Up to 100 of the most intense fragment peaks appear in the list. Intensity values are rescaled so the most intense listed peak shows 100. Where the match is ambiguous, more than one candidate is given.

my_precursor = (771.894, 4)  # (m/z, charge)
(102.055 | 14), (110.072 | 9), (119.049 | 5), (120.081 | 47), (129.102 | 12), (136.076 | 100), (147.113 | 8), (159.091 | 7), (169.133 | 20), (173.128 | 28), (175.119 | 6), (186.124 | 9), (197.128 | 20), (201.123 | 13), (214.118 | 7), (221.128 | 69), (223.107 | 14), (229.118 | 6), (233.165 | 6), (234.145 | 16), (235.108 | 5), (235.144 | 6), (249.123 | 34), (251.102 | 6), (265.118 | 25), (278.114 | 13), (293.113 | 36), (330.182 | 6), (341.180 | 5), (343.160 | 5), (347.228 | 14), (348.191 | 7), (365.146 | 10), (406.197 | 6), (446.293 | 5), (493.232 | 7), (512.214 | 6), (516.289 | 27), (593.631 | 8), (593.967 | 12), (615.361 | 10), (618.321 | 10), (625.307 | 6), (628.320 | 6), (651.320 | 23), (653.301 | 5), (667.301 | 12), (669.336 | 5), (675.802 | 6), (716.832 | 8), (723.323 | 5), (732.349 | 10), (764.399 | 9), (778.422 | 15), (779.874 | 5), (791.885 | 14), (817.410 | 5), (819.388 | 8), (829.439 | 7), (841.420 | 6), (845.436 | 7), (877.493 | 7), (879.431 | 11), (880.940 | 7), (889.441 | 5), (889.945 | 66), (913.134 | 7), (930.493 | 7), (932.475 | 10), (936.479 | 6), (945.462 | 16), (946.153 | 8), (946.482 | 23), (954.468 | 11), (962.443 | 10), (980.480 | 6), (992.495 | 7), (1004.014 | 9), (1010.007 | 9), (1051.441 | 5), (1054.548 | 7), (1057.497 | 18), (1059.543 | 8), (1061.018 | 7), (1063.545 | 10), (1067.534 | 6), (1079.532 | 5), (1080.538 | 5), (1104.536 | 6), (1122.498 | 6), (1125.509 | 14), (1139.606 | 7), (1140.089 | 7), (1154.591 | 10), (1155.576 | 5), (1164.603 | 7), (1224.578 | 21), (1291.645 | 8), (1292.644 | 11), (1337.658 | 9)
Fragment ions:
- 175.119: y1 +R
- 516.289: y5
- 615.361: y6 +V
- 778.422: y7 +Y
- 877.493: y8 +V
- 1063.545: y10 +GE
- 1164.603: y11 +T
- 1292.644: y12 +Q
- 779.874: y14^2 +HE
- 1004.014: y18^2
- 1054.548: y19^2 +T
- 1139.606: y21^2 +GL
- 889.441: y24^3 +SDW
- 913.134: y25^3 +A
- 946.153: y26^3 +V
- 249.123: b2 +TF
- 348.191: b3 +V
- 1104.536: b20^2
- 330.182: b3-H2O
- 221.128: a2
- 102.055: E immonium
- 110.072: H immonium
- 120.081: F immonium
- 136.076: Y immonium
- 159.091: W immonium
- 946.482: y26^3+i
Top hit: TFVASDWGLTHLVVHEQTGEVYVGAVNR (confident, 99%)
Modified residues: none
Share of listed intensity explained: 37%
Bonds covered: 15 of 27
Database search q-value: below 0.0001
Taxon: Mus musculus
Measured neutral mass: 3083.547 Da
Stretches of unproven order: T1-F2, S5-W7, G8-L9, H11-V14, H15-E16, G19-E20, G24-N27
Probably co-isolated: YEISPDKEYVLFSYNVEPVYQHSHTGYYVLSK, charge 5, m/z 771.78; its peaks: y1 147.113, y2 234.145, b2 293.113, y3 347.228, b3 406.197, b4 493.232, y8 930.493, b8 962.443, b9 1125.509, y10 1154.591, b10 1224.578, y11 1291.645, b11 1337.658

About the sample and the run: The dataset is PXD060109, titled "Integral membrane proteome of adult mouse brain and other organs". The sample derives from Mus musculus. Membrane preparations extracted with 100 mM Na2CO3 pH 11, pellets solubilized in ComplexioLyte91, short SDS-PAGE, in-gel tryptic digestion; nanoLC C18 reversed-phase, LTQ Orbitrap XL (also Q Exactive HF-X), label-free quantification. The sample: genotype: wild type; material: forebrain; extract: integral membrane fraction (carbonate-extracted); time: adult. Peptides were generated by digestion with trypsin.